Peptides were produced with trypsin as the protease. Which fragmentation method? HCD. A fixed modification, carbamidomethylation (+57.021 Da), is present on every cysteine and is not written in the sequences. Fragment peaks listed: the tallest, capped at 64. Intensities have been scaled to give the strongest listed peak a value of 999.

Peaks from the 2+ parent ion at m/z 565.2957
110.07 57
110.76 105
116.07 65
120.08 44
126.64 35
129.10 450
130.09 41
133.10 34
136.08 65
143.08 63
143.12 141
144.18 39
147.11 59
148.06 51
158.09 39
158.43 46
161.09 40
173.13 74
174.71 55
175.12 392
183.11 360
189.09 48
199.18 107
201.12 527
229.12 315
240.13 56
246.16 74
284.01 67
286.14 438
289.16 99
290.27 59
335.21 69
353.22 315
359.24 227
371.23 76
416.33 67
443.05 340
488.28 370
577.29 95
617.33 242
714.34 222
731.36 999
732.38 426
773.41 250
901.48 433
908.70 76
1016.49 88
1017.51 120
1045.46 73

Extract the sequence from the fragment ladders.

Precursor neutral mass is 1128.577 Da (m/z 565.2957, charge state 2+).

y series (read from the C-terminus; start 19.018, water plus a proton):
y1 175.12: +156.10 = R
y2 246.16: +71.04 = A
y3 359.24: +113.08 = L/I
y4 488.28: +129.04 = E
y5 617.33: +129.05 = E
y6 731.36: +114.03 = N
y8 901.48: +170.12 = a gap that could be A + V, or G + L/I
y9 1016.49: +115.01 = tentatively D
The last y ion falls 113.09 short of MH+, which corresponds to L/I

Reading from the N-terminal end, the b series starts at a proton (1.007):
b2 229.12: +228.11 = a gap that could be D + L/I, or E + V, or M + P
b3 286.14: +57.02 = G

Across the two ladders, b 286.14 to the complement of y 731.36: 113.09 = L/I

Putting the steps together: L{115.01}GLNEELAR. This is not a full sequence. Leu and Ile weigh the same, so both are written L.

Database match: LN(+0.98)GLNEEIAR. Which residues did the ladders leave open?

115.01: N(+0.98), 115.027 by calculation
Total: 1128.578 Da calculated, 1128.577 Da from the precursor.

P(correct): 0.99
Annotation:
731.36 → y6
201.12 → a2
286.14 → b3
901.48 → y8
175.12 → y1
488.28 → y4
229.12 → b2
617.33 → y5
359.24 → y3
714.34 → y6-NH3
1016.49 → y9
246.16 → y2
158.09 → y1-NH3